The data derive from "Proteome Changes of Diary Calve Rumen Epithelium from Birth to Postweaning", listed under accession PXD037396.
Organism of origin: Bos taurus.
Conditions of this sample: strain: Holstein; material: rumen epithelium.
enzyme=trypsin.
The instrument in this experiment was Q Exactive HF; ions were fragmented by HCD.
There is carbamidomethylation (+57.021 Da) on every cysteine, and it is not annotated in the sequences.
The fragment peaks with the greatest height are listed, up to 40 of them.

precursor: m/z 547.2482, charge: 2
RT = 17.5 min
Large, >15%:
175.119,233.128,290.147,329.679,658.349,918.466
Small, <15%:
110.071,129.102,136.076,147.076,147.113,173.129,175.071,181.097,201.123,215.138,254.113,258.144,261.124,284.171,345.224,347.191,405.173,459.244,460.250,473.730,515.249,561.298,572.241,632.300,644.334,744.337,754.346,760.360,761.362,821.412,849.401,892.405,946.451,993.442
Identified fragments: 147.113 [y1], 347.191 [y3], 849.401 [y7], 946.451 [y8], 473.730 [y8^2], 129.102 [y1-H2O], 258.144 [y2-H2O], 181.097 [b2-CH4SO], 754.346 [b7-CH4SO], 515.249 [precursor-CH4SO^2]
Proposed sequence: M(ox)PEEMLAEK (confidence 90%)
Mods: oxidation on M1
Chemical formula: C45H76N10O17S2
Calculated monoisotopic mass: 1092.4831 Da
Error: -1.2 ppm
Backbone bonds with an ion: 4 of 8
Neutral mass: 1092.482 Da
Stretches of unproven order: E3-L6, A7-E8